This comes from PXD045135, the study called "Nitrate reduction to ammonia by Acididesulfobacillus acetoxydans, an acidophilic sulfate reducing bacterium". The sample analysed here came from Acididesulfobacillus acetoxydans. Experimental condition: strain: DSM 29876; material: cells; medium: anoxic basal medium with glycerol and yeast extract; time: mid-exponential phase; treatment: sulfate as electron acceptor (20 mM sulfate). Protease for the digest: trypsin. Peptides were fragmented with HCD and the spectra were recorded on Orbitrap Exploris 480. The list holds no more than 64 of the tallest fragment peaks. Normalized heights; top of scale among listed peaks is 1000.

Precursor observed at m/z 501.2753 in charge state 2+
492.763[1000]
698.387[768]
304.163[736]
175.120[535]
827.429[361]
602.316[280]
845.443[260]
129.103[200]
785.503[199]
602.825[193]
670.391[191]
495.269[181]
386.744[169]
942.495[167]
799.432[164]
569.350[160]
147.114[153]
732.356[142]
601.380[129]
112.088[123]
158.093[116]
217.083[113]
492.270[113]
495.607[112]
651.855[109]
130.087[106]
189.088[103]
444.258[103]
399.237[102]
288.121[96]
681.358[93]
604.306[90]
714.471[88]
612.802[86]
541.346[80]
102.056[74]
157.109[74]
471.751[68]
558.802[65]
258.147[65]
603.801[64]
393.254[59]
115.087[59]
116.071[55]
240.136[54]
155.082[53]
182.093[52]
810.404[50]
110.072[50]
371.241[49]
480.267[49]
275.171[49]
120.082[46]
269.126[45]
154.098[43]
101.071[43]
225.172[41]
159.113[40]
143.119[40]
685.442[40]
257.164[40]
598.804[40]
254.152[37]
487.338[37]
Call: RLEGLEER
Assignment confidence: 99%
Mods: none | Elemental formula: C41H72N14O15 | Share of listed intensity explained: 57% | Backbone bonds with an ion: 6 of 7 | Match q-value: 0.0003 | From protein: PUA domain protein (DEACI_1932, A0A8S0W341) | Residues: 161-168 | Protein's organism: Acididesulfobacillus acetoxydans | Measured neutral mass: 1000.536 Da
Peaks accounted for: 102.056 is imm E; 112.088 is imm R-NH3; 157.109 is y1-H2O; 158.093 is y1-NH3; 175.120 is y1; 304.163 is y2; 371.241 is a3; 399.237 is b3; 492.270 is precursor-H2O^2; 492.763 is precursor-NH3^2; 541.346 is a5; 569.350 is b5; 670.391 is a6; 681.358 is b6-NH3; 698.387 is b6; 732.356 is y6; 799.432 is a7; 810.404 is b7-NH3; 827.429 is b7; 845.443 is y7